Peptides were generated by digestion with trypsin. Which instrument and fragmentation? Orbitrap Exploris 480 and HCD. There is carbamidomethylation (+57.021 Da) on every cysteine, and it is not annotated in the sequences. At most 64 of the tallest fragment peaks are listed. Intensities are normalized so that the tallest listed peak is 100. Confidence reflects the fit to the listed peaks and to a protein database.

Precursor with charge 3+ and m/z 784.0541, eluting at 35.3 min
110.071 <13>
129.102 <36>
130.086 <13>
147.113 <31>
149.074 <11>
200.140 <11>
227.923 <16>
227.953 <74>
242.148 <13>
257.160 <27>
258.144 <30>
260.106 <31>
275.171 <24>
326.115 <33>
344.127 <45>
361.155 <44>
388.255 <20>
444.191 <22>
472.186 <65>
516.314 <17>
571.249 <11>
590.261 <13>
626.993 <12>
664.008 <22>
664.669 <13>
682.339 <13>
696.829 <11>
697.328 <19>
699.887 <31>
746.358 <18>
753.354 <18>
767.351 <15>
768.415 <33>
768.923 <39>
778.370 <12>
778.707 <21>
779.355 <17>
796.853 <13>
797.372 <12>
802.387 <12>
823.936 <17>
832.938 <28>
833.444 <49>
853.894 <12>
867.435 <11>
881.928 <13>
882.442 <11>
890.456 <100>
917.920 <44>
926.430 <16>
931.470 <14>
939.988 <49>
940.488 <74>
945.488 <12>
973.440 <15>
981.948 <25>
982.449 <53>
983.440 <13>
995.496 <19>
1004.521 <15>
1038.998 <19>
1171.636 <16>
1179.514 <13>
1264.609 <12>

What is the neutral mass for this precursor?
It comes to 2349.140 Da, via (m/z − 1.00728) × 3.

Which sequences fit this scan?
[Gln->pyro-Glu]-QTMQVDEHARPQTSLEQLQK (confident)

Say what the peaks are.
* 110.071 = imm H
* 129.102 = y1-H2O
* 130.086 = y1-NH3
* 147.113 = y1
* 242.148 = int. QL
* 257.160 = y2-H2O
* 258.144 = y2-NH3
* 260.106 = int. MQ
* 275.171 = y2
* 326.115 = b3-H2O
* 344.127 = b3
* 361.155 = int. TMQ
* 388.255 = y3
* 444.191 = a4
* 472.186 = b4
* 516.314 = y4
* 571.249 = b5
* 590.261 = b10++
* 699.887 = y12++
* 753.354 = b13++
* 768.415 = y13++
* 768.923 = y13++ M+1
* 778.370 = precursor-NH3+++
* 778.707 = precursor-NH3+++ M+1
* 796.853 = b14++
* 823.936 = y14-H2O++
* 832.938 = y14++
* 833.444 = y14++ M+1
* 881.928 = y15-NH3++
* 890.456 = y15++
* 917.920 = b16++
* 931.470 = y16-NH3++
* 939.988 = y16++
* 940.488 = y16++ M+1
* 973.440 = b17-NH3++
* 981.948 = b17++
* 982.449 = b17++ M+1
* 995.496 = y17-NH3++
* 1171.636 = y10
* 1179.514 = b10

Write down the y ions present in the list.
y1, y2, y3, y4, y10, y12, y13, y14, y15 and y16.

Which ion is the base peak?
Assignment for m/z 890.456: y15++, i.e. the last 15 residues (DEHARPQTSLEQLQK), charge 2+.

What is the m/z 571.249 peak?
m/z 571.249, ion b5, the first 5 residues (QTMQV), charge 1+.

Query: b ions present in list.
b3, b4, b5, b10, b13, b14, b16 and b17.